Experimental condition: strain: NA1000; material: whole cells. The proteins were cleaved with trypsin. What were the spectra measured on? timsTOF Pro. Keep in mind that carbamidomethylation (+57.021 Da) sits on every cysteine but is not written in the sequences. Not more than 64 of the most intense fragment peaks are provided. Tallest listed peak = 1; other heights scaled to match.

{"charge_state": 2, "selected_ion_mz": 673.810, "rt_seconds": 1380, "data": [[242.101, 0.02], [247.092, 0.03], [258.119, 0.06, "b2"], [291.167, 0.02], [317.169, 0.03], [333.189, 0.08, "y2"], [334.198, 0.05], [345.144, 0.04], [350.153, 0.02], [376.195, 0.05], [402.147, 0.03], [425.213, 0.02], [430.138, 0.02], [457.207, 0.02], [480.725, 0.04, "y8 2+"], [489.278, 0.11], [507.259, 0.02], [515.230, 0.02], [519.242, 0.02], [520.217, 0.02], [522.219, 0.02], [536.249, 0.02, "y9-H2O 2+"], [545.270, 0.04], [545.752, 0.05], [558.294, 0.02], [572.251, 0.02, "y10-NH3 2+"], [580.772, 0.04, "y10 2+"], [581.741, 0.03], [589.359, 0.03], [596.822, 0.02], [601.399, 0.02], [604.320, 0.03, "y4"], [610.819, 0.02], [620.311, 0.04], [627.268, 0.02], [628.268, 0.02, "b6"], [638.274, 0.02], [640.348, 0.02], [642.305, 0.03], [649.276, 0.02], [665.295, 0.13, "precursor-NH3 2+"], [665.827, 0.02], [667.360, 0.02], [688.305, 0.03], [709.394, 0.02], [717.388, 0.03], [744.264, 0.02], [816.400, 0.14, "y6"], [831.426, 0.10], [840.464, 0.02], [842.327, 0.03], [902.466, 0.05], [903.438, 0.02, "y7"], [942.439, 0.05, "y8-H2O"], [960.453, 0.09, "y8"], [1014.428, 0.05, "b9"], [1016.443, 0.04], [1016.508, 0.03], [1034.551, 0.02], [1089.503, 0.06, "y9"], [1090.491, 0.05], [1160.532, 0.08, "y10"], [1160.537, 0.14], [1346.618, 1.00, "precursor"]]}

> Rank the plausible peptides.
1. WAEGSPDRDWK - 0.99

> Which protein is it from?
Methionine--tRNA ligase (metG, B8H5U4), residues 273 to 283.